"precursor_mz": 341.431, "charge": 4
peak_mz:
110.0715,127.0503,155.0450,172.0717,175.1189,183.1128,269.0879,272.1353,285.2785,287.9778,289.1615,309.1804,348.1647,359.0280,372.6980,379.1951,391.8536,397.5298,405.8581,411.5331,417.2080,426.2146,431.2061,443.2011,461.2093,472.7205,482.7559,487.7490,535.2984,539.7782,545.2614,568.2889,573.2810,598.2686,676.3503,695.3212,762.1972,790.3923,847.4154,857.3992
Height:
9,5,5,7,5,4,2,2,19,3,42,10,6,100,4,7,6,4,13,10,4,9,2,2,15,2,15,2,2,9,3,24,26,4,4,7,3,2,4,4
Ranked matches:
1) LNGNLRPHGDNR: 0.99
Formula: C55H91N23O18
Matched intensity: 39%
From protein: Transcriptional repressor p66-beta (GATAD2B, Q8WXI9)
Location: 79-90
Species: Homo sapiens
Order not shown by the fragments: G9-D10
What each peak is: 175.12 y1, 289.16 y2, 461.21 y4, 598.27 y5, 695.32 y6, 348.16 y6++, 426.21 y7++, 482.76 y8++, 539.78 y9++, 568.29 y10++, 379.20 y10+++, 417.21 y11+++, 272.14 y2-NH3, 443.20 y4-H2O, 110.07 imm(H)

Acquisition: The sample analysed here came from Homo sapiens. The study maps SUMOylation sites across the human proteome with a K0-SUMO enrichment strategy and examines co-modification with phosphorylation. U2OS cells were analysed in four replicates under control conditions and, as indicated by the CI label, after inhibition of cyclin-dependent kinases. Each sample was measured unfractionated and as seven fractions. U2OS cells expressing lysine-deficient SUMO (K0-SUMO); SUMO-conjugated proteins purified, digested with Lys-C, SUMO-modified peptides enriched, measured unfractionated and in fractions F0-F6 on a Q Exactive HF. Experimental condition: strain: U2OS; material: cells; extract: SUMO-modified peptides enriched; method: Q Exactive HF, fractionated; fraction: fraction 4. Precursor fragmentation: HCD.